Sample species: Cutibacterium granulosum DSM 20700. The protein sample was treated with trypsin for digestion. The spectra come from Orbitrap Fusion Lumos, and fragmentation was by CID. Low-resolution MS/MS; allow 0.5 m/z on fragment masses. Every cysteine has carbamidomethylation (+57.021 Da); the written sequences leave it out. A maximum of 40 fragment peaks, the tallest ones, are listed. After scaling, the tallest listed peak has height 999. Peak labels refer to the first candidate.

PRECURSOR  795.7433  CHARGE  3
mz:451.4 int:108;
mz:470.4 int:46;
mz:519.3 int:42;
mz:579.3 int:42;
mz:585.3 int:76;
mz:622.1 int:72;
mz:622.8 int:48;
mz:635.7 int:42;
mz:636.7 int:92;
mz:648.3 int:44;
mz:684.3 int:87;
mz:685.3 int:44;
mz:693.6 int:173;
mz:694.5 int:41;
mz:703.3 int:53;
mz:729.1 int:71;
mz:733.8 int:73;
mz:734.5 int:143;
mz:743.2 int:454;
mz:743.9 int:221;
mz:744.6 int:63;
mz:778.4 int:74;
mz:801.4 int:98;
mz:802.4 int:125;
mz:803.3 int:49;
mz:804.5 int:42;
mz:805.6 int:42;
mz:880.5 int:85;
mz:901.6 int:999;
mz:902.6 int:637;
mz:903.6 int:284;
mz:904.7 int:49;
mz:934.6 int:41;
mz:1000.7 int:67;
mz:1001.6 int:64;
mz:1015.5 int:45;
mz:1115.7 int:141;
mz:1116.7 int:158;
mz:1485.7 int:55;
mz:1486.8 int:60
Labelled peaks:
- 451.4: y9 2+
- 519.3: y5
- 579.3: b11 2+
- 585.3: a5
- 635.7: b12 2+
- 684.3: b13-H2O 2+
- 693.6: b13 2+
- 743.2: b14 2+
- 744.6: y15 2+
- 801.4: b7
- 880.5: b8-H2O
- 901.6: y9
- 902.6: y9 isotope
- 1000.7: y10
- 1115.7: y11
Putative peptide: FLTNHGMPSDGIDVPTALTALSK (probable, 90%)
Chemical formula: C105H169N27O34S
Backbone bonds with an ion: 7 of 22
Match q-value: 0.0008
From protein: Rhodanese (L860_07135, A0A9X5R0R0)
Protein's organism: Cutibacterium granulosum
Neutral mass: 2384.208 Da
Specificity: one end was not made by the enzyme
Order not fixed by the main ion series: F1-M7, S9-G11, P15-L18, T19-K23